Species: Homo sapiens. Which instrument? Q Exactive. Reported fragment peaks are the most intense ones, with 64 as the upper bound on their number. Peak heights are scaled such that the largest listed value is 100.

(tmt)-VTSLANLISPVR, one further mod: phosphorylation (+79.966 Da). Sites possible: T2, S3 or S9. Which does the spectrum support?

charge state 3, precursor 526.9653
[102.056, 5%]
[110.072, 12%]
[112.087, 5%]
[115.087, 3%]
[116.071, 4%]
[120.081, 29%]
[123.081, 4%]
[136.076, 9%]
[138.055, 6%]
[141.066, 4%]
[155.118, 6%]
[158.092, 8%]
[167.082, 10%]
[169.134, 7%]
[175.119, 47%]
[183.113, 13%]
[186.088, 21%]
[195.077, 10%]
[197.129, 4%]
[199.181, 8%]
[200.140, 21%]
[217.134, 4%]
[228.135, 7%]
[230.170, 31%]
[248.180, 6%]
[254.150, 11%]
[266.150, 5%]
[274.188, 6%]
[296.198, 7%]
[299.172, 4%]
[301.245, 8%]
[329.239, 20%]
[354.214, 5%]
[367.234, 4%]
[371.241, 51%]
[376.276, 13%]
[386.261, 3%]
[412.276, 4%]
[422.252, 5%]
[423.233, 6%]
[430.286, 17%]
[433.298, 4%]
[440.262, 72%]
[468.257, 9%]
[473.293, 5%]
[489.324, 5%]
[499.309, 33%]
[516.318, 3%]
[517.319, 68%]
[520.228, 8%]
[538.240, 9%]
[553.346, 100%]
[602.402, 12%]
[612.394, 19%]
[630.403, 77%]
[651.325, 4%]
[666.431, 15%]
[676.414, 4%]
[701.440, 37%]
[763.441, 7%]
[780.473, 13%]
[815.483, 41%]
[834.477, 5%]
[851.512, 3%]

Ion evidence (b3 at 517.319, b4 at 630.403 and b6 at 815.483) fits S9, not S3. There is a fit between b3 at 517.319, b4 at 630.403 and b6 at 815.483 and S9, and none between b3 at 517.319, b4 at 630.403 and b6 at 815.483 and T2. The modification is assigned to S9: (tmt)-VTSLANLIS(ph)PVR.

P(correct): 99%
Annotated peaks: 112.09 [imm R-NH3], 158.09 [y1-NH3], 169.13 [int PV-CO], 175.12 [y1], 186.09 [int AN], 197.13 [int PV], 200.14 [int NL-CO], 228.14 [int NL], 230.17 [cleaved tag], 274.19 [y2], 299.17 [int LAN], 301.25 [a1], 329.24 [b1], 354.21 [y3-NH3], 371.24 [y3], 412.28 [b2-H2O], 430.29 [b2], 440.26 [y4-H3PO4], 489.32 [a3], 499.31 [b3-H2O], 517.32 [b3], 520.23 [y4-H2O], 538.24 [y4], 553.35 [y5-H3PO4], 602.40 [a4], 612.39 [b4-H2O], 630.40 [b4], 651.33 [y5], 666.43 [y6-H3PO4], 701.44 [b5], 780.47 [y7-H3PO4], 815.48 [b6], 851.51 [y8-H3PO4]